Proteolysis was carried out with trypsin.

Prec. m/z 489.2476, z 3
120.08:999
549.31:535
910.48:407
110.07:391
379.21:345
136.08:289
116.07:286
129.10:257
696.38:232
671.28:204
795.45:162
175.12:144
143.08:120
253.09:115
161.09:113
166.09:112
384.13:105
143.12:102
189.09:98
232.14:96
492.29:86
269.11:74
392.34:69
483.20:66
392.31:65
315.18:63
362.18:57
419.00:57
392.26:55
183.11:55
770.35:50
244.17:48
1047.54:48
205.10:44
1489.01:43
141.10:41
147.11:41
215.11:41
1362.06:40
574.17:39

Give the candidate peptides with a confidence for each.
STVMHDVFGIFGR
Certainty: almost certain

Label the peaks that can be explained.
mz,ion
175.12,y1
232.14,y2
379.21,y3
492.29,y4
549.31,y5
696.38,y6
795.45,y7
910.48,y8
1047.54,y9
189.09,b2
671.28,b6
770.35,b7
215.11,y2-NH3
362.18,y3-NH3
161.09,a2
253.09,int(HD)
269.11,int(MH)
384.13,int(MHD)
483.20,int(VMHD)
110.07,immonium H
120.08,immonium F

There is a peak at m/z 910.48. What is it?
You are looking at y8 at m/z 910.48, which corresponds to the last 8 residues (DVFGIFGR), charge 1+.

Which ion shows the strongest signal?
The ion observed at m/z 120.08 is immonium F. It represents the immonium ion of phenylalanine.

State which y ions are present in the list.
y1, y2, y3, y4, y5, y6, y7, y8 and y9.